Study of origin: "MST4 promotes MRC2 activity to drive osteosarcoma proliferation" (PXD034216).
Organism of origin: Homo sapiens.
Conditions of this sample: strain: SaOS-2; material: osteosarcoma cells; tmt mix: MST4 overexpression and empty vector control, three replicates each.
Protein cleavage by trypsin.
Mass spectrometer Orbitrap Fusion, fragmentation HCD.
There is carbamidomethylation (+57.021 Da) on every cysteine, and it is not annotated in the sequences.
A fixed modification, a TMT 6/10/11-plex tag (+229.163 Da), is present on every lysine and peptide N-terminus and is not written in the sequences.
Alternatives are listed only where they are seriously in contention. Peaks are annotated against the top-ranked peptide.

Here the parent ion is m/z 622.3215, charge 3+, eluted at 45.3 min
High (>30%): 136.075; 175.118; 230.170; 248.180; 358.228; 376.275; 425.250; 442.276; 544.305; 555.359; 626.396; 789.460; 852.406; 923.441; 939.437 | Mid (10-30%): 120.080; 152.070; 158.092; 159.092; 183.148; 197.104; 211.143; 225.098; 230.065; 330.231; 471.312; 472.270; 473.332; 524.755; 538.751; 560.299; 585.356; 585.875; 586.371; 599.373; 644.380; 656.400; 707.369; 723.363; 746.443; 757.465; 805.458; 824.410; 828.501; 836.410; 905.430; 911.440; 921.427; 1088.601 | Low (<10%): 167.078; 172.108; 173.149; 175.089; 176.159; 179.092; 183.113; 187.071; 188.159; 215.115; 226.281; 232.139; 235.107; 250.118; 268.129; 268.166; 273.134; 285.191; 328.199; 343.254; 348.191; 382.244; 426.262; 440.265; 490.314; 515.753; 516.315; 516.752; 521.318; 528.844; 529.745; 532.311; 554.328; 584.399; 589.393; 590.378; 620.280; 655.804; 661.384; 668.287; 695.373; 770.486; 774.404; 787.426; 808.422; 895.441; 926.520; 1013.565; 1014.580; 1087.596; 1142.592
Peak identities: 175.118 y1 | 232.139 y2 | 442.276 y4 | 555.359 y5 | 626.396 y6 | 789.460 y7 | 926.520 y8 | 1142.592 y10 | 358.228 b1 | 560.299 b2 | 723.363 b3 | 852.406 b4 | 939.437 b5 | 538.751 b6 2+ | 620.280 b7 2+ | 655.804 b8 2+ | 158.092 y1-NH3 | 215.115 y2-NH3 | 328.199 y3-NH3 | 425.250 y4-NH3 | 921.427 b5-H2O | 529.745 b6-H2O 2+ | 330.231 a1 | 532.311 a2 | 695.373 a3 | 824.410 a4 | 911.440 a5 | 183.148 int(LP-CO) | 197.104 int(SH-CO) | 211.143 int(LP) | 225.098 int(SH) | 235.107 int(YA) | 268.166 int(PLG) | 348.191 int(YAL) | 136.075 Y immonium | 159.092 W immonium | 230.170 tag ion
Candidate peptides: {"QW[Oxidation]YESHYALPLGR": 0.75}
Neutral mass: 1863.943 Da